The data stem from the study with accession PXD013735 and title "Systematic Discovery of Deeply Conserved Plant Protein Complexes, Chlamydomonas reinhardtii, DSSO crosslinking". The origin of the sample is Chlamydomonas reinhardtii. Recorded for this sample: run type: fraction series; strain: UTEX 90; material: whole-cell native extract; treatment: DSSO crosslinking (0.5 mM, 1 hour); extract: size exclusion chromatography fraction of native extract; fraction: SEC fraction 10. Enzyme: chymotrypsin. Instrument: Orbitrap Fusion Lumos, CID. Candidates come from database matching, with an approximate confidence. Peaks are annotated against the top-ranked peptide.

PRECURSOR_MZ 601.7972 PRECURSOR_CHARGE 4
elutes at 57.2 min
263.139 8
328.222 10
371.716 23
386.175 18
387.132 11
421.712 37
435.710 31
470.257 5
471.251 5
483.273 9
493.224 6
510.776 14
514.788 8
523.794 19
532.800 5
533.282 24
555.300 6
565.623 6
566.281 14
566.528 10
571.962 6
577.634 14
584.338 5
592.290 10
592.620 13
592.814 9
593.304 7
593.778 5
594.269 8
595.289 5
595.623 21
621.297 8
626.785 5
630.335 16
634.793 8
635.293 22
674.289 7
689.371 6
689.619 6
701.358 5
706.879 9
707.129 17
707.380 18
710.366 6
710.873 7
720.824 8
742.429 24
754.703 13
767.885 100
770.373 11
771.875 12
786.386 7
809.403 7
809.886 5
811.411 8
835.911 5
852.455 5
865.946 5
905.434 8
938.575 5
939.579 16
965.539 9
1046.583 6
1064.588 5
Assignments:
* 263.14 = y2
* 386.18 = b7++
* 435.71 = b8++
* 493.22 = b9++
* 533.28 = y4
* 566.28 = y19++++
* 566.53 = y19++++ iso1
* 577.63 = y15+++
* 592.29 = b16+++
* 592.62 = b16+++ iso1
* 630.34 = y5
* 674.29 = b6
* 701.36 = y18+++
* 710.37 = y12++
* 710.87 = y12++ iso1
* 754.70 = y19+++
* 767.89 = y13++
* 865.95 = y15++
Best hit: AAC[+57.0215]EKNPVDAVKVNYDPRNPF - good, 90%
Mods: carbamidomethylation on C3 | Chemical formula: C105H162N30O33S | Calculated mass: 2403.1641 Da | Precursor mass error: -1.8 ppm | Matched intensity: 40% | Cleavages seen: 9 of 20 | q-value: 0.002 | Organism: Chlamydomonas reinhardtii